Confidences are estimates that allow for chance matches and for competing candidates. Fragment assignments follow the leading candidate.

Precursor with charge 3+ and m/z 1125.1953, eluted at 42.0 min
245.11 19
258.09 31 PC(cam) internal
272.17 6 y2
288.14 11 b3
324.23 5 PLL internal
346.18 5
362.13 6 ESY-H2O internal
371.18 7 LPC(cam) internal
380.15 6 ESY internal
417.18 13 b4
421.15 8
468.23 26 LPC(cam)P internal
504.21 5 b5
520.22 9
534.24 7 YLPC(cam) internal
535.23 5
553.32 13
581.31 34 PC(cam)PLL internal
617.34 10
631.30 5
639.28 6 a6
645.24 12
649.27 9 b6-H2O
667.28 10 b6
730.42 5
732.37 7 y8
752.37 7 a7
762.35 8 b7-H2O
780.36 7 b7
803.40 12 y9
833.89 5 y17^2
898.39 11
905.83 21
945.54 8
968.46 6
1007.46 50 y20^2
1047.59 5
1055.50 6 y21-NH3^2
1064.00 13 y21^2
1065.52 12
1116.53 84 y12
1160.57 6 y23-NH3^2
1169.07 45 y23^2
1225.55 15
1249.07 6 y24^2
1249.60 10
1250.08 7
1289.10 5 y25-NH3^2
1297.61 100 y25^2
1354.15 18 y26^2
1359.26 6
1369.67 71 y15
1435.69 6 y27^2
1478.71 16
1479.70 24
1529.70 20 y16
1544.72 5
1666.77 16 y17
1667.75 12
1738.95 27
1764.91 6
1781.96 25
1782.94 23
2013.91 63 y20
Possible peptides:
1. MGVESYLPC(cam)PLLPSYHC(cam)PGVPSEASAGSGTPR [0.99]
Chemical formula: C146H225N39O47S3; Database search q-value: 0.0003; Protein's organism: Homo sapiens; Precursor neutral mass: 3372.564 Da; Residues whose order the peaks leave open: M1-V3, P10-L11, P13-Y15, P18-V20, P21-E23, S25-T30, P31-R32

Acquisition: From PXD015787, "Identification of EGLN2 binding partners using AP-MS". This sample is of Homo sapiens origin. GST pull-down from cell lysates; proteins reduced, alkylated and trypsin-digested overnight; peptides desalted and analysed by nanoLC-MS/MS on Easy nLC 1000 coupled to Q Exactive HF. Experimental condition: material: cell lysate GST pull-down; extract: GST affinity purification, tryptic peptides. Protease: trypsin. Dissociation method: HCD.